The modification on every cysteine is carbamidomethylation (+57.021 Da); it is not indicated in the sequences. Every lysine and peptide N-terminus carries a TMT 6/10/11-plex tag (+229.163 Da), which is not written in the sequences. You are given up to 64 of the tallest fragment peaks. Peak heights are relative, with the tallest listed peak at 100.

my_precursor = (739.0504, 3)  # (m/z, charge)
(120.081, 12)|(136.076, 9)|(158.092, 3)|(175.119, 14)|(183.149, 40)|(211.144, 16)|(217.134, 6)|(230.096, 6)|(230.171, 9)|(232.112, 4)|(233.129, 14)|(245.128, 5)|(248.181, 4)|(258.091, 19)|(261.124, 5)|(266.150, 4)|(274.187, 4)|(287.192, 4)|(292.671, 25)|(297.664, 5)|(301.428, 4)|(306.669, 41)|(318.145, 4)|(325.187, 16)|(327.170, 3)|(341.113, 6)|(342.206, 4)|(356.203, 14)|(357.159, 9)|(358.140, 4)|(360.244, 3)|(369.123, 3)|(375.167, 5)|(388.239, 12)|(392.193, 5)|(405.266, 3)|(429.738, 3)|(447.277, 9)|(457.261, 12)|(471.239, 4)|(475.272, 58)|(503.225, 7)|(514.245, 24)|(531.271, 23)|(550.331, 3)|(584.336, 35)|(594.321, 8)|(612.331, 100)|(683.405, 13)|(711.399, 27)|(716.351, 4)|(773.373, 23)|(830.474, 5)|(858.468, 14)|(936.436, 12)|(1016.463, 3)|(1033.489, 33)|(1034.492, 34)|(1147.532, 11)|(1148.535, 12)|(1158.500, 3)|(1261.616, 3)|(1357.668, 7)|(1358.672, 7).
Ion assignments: 120.08: F immonium, 136.08: Y immonium, 158.09: y1-NH3, 175.12: y1, 183.15: int PI-CO, 211.14: int PI, 217.13: int FP-CO, 230.10: int PC-CO, 230.17: tag ion, 233.13: int PY-CO, 245.13: int FP, 258.09: int PC, 261.12: int PY, 274.19: y2, 287.19: b1, 297.66: b4-H2O++, 306.67: b4++, 318.15: int PYG, 325.19: int PIN, 356.20: b5++, 357.16: int PCV, 360.24: a2, 375.17: int NPY, 388.24: b2, 429.74: b6++, 447.28: a3, 457.26: b3-H2O, 471.24: int SHVF, 475.27: b3, 503.23: int PYGGQ, 514.25: y4-NH3, 531.27: y4, 584.34: a4, 594.32: b4-H2O, 612.33: b4, 683.41: a5, 711.40: b5, 716.35: y6, 773.37: y7, 830.47: a6, 858.47: b6, 936.44: y8, 1016.46: y9-NH3, 1033.49: y9, 1034.49: y9 iso1, 1147.53: y10, 1148.54: y10 iso1, 1357.67: y12, 1358.67: y12 iso1
Top hit: GTSHVFPINPYGGQPCVR
Confidence: 0.99
Modifications: only the fixed ones | Calculated mass: 2214.1207 Da | Protein: BCAS3 microtubule associated cell migration factor (Bcas3, Q8CCN5) | Protein positions: 427-444

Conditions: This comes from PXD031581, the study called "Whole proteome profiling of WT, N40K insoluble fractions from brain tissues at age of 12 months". Origin (species): Mus musculus. Sample conditions: run type: fraction series; material: hippocampus; time: 12 months of age; extract: RIPA-insoluble fraction (8 M urea, 2% SDS); tmt mix: wild type and N40K transgenic; fraction: 15. Proteins were cut into peptides with trypsin. The measurements used Q Exactive HF as the mass spectrometer and HCD for fragmentation.